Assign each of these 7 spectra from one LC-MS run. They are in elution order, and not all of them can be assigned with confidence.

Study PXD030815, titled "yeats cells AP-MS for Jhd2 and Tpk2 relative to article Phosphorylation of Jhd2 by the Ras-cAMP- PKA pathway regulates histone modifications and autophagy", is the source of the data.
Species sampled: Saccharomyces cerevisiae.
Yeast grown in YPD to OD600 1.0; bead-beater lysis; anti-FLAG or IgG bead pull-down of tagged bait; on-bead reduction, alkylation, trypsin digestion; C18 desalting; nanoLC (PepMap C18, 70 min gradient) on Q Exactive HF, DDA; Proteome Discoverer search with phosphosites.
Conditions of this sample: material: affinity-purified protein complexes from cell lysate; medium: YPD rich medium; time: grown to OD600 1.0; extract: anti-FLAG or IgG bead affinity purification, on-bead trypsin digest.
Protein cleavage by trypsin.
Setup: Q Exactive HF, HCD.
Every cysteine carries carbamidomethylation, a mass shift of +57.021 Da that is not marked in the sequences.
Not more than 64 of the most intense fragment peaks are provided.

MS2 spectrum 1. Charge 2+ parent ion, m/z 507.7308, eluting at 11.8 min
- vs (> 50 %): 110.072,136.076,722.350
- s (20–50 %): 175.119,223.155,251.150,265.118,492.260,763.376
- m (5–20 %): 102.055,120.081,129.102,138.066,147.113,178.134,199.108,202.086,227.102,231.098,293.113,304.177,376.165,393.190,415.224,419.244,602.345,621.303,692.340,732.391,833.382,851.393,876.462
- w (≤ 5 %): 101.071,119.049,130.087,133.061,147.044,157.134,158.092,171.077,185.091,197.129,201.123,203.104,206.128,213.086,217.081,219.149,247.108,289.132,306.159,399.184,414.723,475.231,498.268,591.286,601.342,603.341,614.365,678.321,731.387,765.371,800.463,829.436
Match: YETEVSMR
How sure: high
Mods: none
Elemental formula: C42H67N11O16S
Calculated mass: 1013.4488 Da
Bonds covered: 7 of 7
Source protein: ATP-dependent 6-phosphofructokinase subunit beta (PFK2, P16862)
Residues: 928-935
Annotation: 102.06 [imm. E] | 136.08 [imm. Y] | 158.09 [y1-NH3] | 175.12 [y1] | 203.10 [int ET-CO] | 213.09 [int ET-H2O] | 231.10 [int ET] | 265.12 [a2] | 289.13 [y2-NH3] | 293.11 [b2] | 306.16 [y2] | 376.17 [y3-NH3] | 393.19 [y3] | 475.23 [y4-NH3] | 492.26 [y4] | 621.30 [y5] | 722.35 [y6] | 833.38 [y7-H2O] | 851.39 [y7]

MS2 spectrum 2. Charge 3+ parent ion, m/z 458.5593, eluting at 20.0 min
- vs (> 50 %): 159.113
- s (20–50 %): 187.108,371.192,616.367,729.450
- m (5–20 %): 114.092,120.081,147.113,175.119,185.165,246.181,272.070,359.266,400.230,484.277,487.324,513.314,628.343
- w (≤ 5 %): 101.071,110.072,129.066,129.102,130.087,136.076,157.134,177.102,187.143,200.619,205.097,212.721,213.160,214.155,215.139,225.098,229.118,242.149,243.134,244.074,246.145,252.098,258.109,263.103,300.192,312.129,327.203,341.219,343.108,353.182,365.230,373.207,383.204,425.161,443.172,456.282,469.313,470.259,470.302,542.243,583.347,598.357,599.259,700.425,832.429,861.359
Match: HSSMVGFDLPQR
How sure: high
Mods: none
Elemental formula: C59H92N18O18S
Calculated mass: 1372.6558 Da
Bonds covered: 9 of 11
Source protein: Phosphoglycerate kinase (PGK1, P00560)
Residues: 171-182
Annotation: 101.07 [imm. Q] | 110.07 [imm. H] | 120.08 [imm. F] | 175.12 [y1] | 200.62 [y3^2] | 225.10 [b2] | 312.13 [b3] | 383.20 [y3-NH3] | 400.23 [y3] | 425.16 [b4-H2O] | 443.17 [b4] | 513.31 [y4] | 542.24 [b5] | 599.26 [b6] | 628.34 [y5] | 832.43 [y7] | 861.36 [b8]

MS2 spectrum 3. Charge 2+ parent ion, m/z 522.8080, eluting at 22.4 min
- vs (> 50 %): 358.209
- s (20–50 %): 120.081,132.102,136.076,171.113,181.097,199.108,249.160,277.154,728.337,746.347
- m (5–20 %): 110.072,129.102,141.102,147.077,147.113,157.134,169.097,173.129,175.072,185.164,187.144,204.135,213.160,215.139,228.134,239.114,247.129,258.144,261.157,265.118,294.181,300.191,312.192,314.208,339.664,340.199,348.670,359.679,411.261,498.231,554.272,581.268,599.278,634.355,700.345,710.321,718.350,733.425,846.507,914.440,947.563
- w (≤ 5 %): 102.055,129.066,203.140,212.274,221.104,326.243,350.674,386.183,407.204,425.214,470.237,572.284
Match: PTIVLYPGGK
How sure: high
Mods: none
Elemental formula: C50H81N11O13
Calculated mass: 1043.6015 Da
Bonds covered: 8 of 9
Source protein: Protein disulfide-isomerase (PDI1, P17967)
Residues: 451-460
Annotation: 129.10 [y1-H2O] | 136.08 [imm. Y] | 147.11 [y1] | 171.11 [a2] | 181.10 [b2-H2O] | 199.11 [b2] | 204.14 [y2] | 261.16 [y3] | 294.18 [b3-H2O] | 312.19 [b3] | 314.21 [int TIV] | 326.24 [int IVL] | 340.20 [y4-H2O] | 358.21 [y4] | 411.26 [b4] | 634.36 [y6] | 733.43 [y7] | 846.51 [y8] | 947.56 [y9]

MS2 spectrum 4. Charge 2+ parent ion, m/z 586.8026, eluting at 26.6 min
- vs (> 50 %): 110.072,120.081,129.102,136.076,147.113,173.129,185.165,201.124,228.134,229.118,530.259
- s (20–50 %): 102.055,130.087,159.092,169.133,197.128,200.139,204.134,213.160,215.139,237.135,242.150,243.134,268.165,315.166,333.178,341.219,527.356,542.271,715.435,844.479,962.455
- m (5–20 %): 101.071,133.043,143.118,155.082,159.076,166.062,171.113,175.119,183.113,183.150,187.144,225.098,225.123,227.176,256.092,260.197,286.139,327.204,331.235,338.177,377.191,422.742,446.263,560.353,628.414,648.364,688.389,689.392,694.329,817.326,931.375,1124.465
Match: LPGWDQDITK
How sure: medium
Annotation: 101.07 [imm. Q] | 129.10 [y1-H2O] | 130.09 [y1-NH3] | 147.11 [y1] | 159.09 [imm. W] | 183.15 [a2] | 268.17 [b3] | 530.26 [y9^2] | 962.46 [y8]

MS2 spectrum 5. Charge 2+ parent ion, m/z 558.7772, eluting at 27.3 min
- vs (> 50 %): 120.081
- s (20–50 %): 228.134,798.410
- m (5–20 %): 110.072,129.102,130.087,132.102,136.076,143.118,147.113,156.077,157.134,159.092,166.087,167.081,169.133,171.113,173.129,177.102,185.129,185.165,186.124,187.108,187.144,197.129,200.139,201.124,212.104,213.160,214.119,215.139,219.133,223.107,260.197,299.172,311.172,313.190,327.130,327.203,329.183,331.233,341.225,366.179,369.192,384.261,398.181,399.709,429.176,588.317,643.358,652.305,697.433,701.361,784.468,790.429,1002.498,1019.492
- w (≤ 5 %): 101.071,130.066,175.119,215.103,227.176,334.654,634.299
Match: PNDFPNWVK
How sure: medium
Annotation: 120.08 [imm. F] | 129.10 [y1-H2O] | 130.09 [y1-NH3] | 147.11 [y1] | 159.09 [imm. W] | 212.10 [b2] | 327.13 [b3] | 398.18 [int PNW] | 643.36 [y5] | 790.43 [y6] | 1019.49 [y8]

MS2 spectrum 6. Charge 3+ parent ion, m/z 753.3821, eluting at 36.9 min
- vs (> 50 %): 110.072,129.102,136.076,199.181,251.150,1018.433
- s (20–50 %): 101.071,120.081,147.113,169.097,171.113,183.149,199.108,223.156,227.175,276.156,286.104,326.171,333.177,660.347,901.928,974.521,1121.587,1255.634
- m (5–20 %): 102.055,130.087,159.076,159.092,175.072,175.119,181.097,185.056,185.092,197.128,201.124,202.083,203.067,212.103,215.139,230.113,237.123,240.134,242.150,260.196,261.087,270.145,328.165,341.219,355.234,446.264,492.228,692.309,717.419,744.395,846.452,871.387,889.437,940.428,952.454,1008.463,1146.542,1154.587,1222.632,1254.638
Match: LLQTPIDMSLKPNDAESEKE
How sure: fairly high
Mods: none
Elemental formula: C96H160N24O36S
Calculated mass: 2257.1148 Da
Bonds covered: 7 of 19
Source protein: Pyruvate decarboxylase isozyme 1 (PDC1, P06169)
Residues: 180-199
Annotation: 101.07 [imm. Q] | 102.06 [imm. E] | 199.18 [a2] | 227.18 [b2] | 276.16 [y2] | 326.17 [int PID] | 355.23 [b3] | 492.23 [y4] | 692.31 [y6] | 901.93 [y16^2] | 952.45 [y17^2] | 1018.43 [y9]

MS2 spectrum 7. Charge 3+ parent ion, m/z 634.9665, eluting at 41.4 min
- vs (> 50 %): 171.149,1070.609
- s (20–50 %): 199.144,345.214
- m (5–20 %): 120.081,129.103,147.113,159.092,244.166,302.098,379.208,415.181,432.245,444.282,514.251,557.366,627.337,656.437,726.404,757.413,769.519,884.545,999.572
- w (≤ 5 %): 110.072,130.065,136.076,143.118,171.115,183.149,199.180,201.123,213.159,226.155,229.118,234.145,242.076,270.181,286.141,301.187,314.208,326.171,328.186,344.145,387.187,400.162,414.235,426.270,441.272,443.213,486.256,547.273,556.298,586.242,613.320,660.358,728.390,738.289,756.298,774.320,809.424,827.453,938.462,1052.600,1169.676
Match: FDHWSTLGSDPLDPTSK
How sure: high
Mods: none
Elemental formula: C85H123N21O29
Calculated mass: 1901.8796 Da
Bonds covered: 9 of 16
Source protein: Elongation factor 2 (EFT1, P32324)
Residues: 798-814
Annotation: 110.07 [imm. H] | 120.08 [imm. F] | 129.10 [y1-H2O] | 147.11 [y1] | 234.15 [y2] | 379.21 [y7^2] | 400.16 [b3] | 414.24 [y4-H2O] | 432.25 [y4] | 547.27 [y5] | 586.24 [b4] | 660.36 [y6] | 757.41 [y7] | 774.32 [b6]